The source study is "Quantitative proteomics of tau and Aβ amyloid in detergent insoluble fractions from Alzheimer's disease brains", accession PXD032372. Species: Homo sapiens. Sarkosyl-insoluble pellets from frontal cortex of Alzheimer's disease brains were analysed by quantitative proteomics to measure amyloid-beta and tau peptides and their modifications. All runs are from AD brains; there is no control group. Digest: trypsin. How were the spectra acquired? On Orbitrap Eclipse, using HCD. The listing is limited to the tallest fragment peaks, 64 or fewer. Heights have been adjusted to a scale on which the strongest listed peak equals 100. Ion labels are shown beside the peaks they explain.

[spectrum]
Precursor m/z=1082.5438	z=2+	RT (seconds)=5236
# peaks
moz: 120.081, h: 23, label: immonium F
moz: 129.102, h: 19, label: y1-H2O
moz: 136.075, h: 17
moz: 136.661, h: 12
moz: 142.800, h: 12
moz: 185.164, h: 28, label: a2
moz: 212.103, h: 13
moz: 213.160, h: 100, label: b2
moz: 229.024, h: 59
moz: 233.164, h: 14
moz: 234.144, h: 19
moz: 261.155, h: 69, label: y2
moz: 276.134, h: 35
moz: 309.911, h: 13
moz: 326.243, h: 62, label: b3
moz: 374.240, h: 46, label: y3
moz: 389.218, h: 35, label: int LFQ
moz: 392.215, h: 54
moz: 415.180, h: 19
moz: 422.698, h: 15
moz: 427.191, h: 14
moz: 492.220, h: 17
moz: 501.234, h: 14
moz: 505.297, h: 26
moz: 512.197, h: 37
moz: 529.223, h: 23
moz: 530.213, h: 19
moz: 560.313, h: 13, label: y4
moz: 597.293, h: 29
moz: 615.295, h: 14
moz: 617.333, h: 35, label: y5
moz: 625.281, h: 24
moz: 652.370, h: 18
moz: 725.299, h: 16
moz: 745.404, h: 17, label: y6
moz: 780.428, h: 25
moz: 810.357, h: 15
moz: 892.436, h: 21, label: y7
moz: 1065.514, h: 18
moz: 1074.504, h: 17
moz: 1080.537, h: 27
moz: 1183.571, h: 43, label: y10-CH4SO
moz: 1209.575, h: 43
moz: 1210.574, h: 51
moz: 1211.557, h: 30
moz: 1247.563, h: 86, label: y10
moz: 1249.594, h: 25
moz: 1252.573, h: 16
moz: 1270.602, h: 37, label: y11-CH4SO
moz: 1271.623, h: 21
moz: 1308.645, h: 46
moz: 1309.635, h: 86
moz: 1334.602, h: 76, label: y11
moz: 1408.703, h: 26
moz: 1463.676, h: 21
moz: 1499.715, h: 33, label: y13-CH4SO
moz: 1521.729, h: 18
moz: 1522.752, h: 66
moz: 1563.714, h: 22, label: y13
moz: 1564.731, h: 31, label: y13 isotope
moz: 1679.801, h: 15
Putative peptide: VLLFQTQSPEEM(+15.99)QGWINK, 99%
Modifications: oxidation on M12
Formula: C97H150N24O30S
Matched intensity: 42%
Backbone bonds with an ion: 11 of 17
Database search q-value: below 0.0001
Taxon: Homo sapiens
Observed mass: 2163.073 Da
Residues whose order the peaks leave open: V1-L2, F4-Q5, T6-Q7, P9-E11, N17-K18
Probably co-isolated: LGEDNINVVEGNEQFISASK [z=2] - y2 234.144, y4 392.215, b4 415.180, y5 505.297, b5 529.223, y6 652.370, y7 780.428, y10 1080.537, y11 1209.575, y12 1308.645